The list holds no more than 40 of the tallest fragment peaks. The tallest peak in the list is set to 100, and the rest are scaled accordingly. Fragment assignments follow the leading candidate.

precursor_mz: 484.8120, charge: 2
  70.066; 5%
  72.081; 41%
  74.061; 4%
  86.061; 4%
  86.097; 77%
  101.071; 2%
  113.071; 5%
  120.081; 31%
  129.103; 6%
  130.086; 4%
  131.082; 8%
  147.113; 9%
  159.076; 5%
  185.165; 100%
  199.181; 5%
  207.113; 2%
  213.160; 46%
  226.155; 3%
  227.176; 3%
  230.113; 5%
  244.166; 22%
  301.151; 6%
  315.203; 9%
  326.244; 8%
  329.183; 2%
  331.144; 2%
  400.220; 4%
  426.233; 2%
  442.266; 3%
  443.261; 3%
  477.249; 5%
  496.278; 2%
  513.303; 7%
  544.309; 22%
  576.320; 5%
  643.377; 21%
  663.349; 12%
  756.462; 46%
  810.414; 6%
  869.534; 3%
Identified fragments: y1+ 147.113; y2+ 244.166; y3+ 315.203; y4+ 443.261; y5+ 544.309; y6+ 643.377; y7+ 756.462; b2+ 213.160; b3+ 326.244; y1-H2O+ 129.103; y1-NH3+ 130.086; y2-H2O+ 226.155; y4-NH3+ 426.233; a2+ 185.165; int(IL-CO) 199.181; int(IL) 227.176; int(TQ) 230.113; int(TQA) 301.151; int(VTQ) 329.183; int(VTQA) 400.220; int(LVTQ) 442.266; imm(P) 70.066; imm(V) 72.081; imm(T) 74.061; imm(L/I) 86.097; imm(Q) 101.071
Top hit: VILVTQAPK [high]
Theoretical neutral mass: 967.6066 Da | Precursor mass error: +2.9 ppm | Backbone bonds with an ion: 7 of 8 | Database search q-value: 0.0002 | Protein match: Uncharacterized protein (ANACAC_01344, B0MCQ2) | Residues: 374-382 | Taxon: Anaerostipes caccae | Neutral mass: 967.609 Da | Residues whose order the peaks leave open: V1-I2
Likely co-fragmented peptide: GTFSVC[Carbamidomethyl]AVK [z=2] - b2+ 159.076; y4+ 477.249; y5+ 576.320; y6+ 663.349; y7+ 810.414

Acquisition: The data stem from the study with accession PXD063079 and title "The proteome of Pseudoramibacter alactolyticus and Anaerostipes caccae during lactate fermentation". Species in the dataset: Anaerostipes caccae and Pseudoramibacter alactolyticus. The sample: material: cells; time: mid-exponential phase. Proteins were cut into peptides with trypsin. Run on Q Exactive, fragmented with HCD.